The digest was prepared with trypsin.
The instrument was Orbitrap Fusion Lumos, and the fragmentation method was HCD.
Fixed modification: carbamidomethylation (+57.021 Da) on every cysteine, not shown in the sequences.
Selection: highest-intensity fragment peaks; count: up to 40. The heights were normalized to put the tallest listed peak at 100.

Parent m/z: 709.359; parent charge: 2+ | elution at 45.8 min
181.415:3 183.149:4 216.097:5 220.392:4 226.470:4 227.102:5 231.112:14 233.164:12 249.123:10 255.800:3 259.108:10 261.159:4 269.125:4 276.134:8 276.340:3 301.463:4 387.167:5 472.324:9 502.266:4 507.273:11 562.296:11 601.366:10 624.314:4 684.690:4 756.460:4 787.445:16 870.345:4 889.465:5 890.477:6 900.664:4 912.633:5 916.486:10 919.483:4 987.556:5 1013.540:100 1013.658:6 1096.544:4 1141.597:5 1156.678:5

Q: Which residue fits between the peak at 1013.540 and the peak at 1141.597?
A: The difference is 128.057, which corresponds to glutamine (Q), residue mass 128.059.

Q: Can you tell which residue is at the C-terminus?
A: It is arginine (R).

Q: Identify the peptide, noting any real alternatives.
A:
1) EFQPEWELLAR | 0.99

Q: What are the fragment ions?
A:
  227.102 internal-PE
  249.123 a2
  259.108 b2-H2O
  276.134 internal-FQ
  387.167 b3-H2O
  472.324 y4
  507.273 y8++
  562.296 y9-H2O++
  601.366 y5
  787.445 y6
  916.486 y7
  1013.540 y8
  1141.597 y9

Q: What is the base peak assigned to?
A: mz=1013.540; ion=y8; description=the last 8 residues (PEWELLAR), charge 1+